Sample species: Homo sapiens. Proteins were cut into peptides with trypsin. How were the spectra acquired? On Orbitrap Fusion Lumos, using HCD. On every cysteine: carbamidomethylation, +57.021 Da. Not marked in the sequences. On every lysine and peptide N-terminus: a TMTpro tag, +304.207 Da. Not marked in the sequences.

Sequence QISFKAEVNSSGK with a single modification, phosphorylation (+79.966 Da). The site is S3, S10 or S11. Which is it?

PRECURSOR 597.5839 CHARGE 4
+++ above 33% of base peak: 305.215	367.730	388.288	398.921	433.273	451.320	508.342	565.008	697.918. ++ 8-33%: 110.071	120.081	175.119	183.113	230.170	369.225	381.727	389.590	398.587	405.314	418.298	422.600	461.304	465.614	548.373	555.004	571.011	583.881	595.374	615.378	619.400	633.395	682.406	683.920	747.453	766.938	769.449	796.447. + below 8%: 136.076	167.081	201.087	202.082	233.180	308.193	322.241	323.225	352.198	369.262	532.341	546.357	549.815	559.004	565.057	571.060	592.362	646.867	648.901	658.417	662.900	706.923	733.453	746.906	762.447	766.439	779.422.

The modification sits at S3, so the peptide is QIS(ph)FKAEVNSSGK. Compatible with b5++ at 646.867, y4 at 682.406 and y5 at 796.447: S3. Not compatible: S10. A modification at S3 accounts for y3 at 595.374, y4 at 682.406 and y5 at 796.447, whereas one at S11 does not.

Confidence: 99%
Fragment matches: 451.320: y1; 508.342: y2; 595.374: y3; 682.406: y4; 796.447: y5; 433.273: b1; 546.357: b2; 646.867: b5++; 746.906: b7++; 779.422: y5-NH3; 615.378: b3-H3PO4; 762.447: b4-H3PO4; 633.395: b6-H3PO4++; 697.918: b7-H3PO4++; 747.453: b8-H3PO4++; 120.081: immonium F; 305.215: whole tag